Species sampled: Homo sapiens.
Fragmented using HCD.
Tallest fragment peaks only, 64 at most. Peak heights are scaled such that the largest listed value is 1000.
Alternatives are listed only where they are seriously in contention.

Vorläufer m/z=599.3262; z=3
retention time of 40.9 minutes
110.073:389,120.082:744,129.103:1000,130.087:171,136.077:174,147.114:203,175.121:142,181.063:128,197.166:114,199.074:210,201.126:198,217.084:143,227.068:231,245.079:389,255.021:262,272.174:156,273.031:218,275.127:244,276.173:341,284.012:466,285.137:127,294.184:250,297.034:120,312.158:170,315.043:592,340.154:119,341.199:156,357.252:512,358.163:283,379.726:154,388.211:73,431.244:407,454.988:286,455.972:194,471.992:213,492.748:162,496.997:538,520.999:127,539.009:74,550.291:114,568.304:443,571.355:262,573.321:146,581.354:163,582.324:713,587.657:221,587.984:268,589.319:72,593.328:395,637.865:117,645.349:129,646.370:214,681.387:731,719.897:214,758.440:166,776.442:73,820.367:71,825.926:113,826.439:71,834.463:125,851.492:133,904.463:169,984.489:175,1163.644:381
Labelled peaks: {"y1-H2O": 129.103, "F immonium": 120.082, "y5": 681.387, "y10^2+": 582.324, "y4": 568.304, "y3": 431.244, "parent-H2O^3+": 593.328, "H immonium": 110.073, "b2": 245.079, "y10": 1163.644, "y2-H2O": 276.173, "b3": 358.163, "y2": 294.184, "internal HH": 275.127, "b2-H2O": 227.068, "y11^2+": 646.370, "y1": 147.114, "b9-H2O": 984.489, "y1-NH3": 130.087, "b9-H2O^2+": 492.748, "y5^2+": 341.199, "y10-H2O^2+": 573.321, "a2": 217.084, "y7": 851.492, "internal HF": 285.137, "y7-NH3": 834.463, "b3-H2O": 340.154, "y11-NH3^2+": 637.865, "y4-H2O": 550.291, "internal IHH": 388.211, "y13^2+": 776.442}
Putative IDs:
1. EDIFKPTNGIIHHFK (prob. 99%)
Modifications: none
Formula: C84H126N22O22
Calculated monoisotopic mass: 1794.9417 Da
Precursor error: +8.4 ppm
Bond coverage: 10 of 14